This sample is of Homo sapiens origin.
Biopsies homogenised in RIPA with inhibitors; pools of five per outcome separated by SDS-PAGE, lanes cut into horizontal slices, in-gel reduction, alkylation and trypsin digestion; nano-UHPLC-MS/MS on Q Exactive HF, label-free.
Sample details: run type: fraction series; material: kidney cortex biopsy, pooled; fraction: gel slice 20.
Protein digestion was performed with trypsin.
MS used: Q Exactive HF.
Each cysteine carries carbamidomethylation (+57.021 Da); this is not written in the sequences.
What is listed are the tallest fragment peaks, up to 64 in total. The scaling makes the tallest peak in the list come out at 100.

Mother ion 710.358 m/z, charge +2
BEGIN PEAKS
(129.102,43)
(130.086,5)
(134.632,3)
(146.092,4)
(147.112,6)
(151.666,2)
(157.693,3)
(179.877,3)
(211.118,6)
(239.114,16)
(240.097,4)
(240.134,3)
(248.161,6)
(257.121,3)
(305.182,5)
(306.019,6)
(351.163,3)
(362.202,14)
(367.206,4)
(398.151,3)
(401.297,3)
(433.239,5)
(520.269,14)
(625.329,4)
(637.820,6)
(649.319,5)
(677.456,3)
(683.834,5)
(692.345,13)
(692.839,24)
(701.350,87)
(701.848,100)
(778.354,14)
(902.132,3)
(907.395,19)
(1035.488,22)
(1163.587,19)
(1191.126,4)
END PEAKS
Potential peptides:
  QQKKEEESAGGTK (prob. 99%)
Chemical formula: C57H98N18O24
Theoretical neutral mass: 1418.7001 Da
Intensity explained: 82%
Source protein: NEDD8-conjugating enzyme Ubc12 (UBE2M, P61081)
Protein's organism: Homo sapiens
Neutral mass: 1418.701 Da
Order not shown by the fragments: none
Peak annotations:
  129.102 y1-H2O
  130.086 y1-NH3
  147.112 y1
  239.114 b2-H2O
  240.097 b2-NH3
  248.161 y2
  257.121 b2
  305.182 y3
  362.202 y4
  367.206 b3-H2O
  433.239 y5
  520.269 y6
  625.329 b5-NH3
  637.820 y12-NH3²⁺
  649.319 y7
  701.350 parent-H2O²⁺
  701.848 parent-NH3²⁺
  778.354 y8
  907.395 y9
  1035.488 y10
  1163.587 y11